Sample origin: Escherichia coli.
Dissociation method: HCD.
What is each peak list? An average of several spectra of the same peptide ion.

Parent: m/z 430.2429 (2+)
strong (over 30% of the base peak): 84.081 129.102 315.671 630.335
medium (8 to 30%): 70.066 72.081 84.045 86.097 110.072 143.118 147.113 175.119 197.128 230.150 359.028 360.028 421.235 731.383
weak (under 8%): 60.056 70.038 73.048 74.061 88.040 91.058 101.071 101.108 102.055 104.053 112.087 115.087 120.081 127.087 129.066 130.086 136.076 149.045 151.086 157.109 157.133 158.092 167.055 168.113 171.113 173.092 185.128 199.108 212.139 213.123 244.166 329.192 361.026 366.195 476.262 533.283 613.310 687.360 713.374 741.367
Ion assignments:
175.119 y1
329.192 y3
476.262 y4
533.283 y5
630.335 y6
315.671 y6++
731.383 y7
366.195 y7++
230.150 b2
157.109 y1-H2O
158.092 y1-NH3
613.310 y6-NH3
713.374 y7-H2O
212.139 b2-H2O
213.123 b2-NH3
101.108 a1
421.235 precursor-H2O++
70.066 immonium P
74.061 immonium T
84.081 immonium K-NH3
112.087 immonium R-NH3
120.081 immonium F
Leading candidate: KTPGFGPR, almost certain
Mods: none
Monoisotopic mass: 858.4712 Da
Matched intensity: 45%
Cleavages seen: 6 of 7
Protein: Glycine betaine/proline betaine transport system ATP-binding protein ProV (proV, P14175)
Protein's organism: Escherichia coli
Order not shown by the fragments: G6-P7